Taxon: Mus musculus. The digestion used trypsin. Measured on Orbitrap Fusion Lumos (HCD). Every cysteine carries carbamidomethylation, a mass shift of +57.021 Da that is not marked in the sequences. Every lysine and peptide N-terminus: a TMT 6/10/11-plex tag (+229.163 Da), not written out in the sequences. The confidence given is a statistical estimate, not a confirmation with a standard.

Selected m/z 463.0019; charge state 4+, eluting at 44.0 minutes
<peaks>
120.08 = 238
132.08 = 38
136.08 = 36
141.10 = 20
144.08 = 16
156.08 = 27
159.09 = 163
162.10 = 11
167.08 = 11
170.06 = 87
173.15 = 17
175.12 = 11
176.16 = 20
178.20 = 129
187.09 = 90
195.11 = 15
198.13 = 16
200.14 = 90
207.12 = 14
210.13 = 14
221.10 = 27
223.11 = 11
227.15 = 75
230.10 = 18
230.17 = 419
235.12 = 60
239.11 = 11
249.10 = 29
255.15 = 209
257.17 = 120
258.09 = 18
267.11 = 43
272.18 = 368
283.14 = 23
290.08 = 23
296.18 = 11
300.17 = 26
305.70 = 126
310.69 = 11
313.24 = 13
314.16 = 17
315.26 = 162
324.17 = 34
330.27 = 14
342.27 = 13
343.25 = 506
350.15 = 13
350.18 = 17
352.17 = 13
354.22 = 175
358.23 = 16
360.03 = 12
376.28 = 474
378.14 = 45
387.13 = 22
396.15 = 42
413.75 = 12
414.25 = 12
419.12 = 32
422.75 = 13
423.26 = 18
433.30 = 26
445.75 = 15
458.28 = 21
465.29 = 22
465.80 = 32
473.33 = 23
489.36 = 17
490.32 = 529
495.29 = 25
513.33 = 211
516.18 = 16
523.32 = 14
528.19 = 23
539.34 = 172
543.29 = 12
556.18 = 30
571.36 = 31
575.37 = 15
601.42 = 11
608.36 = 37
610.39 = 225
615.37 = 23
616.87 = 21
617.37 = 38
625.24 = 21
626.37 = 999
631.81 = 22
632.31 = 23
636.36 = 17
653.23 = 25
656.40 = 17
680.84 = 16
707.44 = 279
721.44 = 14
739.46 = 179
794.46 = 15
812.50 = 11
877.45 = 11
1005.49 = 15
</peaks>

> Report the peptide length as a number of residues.
11 residues in total.

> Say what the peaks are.
376.28 (y1+), 513.33 (y2+), 257.17 (y2++), 610.39 (y3+), 305.70 (y3++), 707.44 (y4+), 354.22 (y4++), 422.75 (y5++), 631.81 (y8++), 343.25 (b1+), 490.32 (b2+), 1005.49 (b6+), 315.26 (a1+), 195.11 (int PP), 207.12 (int HP-CO), 230.10 (int PC-CO), 235.12 (int HP), 239.11 (int EH-CO), 249.10 (int EH-H2O), 258.09 (int PC), 267.11 (int EH), 290.08 (int CE), 378.14 (int EEH-H2O), 387.13 (int PCE), 396.15 (int EEH), 419.12 (int CEE), 516.18 (int PCEE), 556.18 (int CEEH), 653.23 (int PCEEH), 120.08 (imm. F), 230.17 (intact tag), 632.31 (y8++ M+1)

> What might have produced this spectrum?
LFPCEEHPPHK
Match confidence: 99%
Also possible: none found

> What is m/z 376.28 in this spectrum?
That peak, m/z 376.28, is y1+: the last residue (K), charge 1+.

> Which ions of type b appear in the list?
b1, b2 and b6.

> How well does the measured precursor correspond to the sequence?
The deviation from the calculated m/z of 463.0012 is +1.4 ppm.

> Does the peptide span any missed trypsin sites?
No missed cleavages.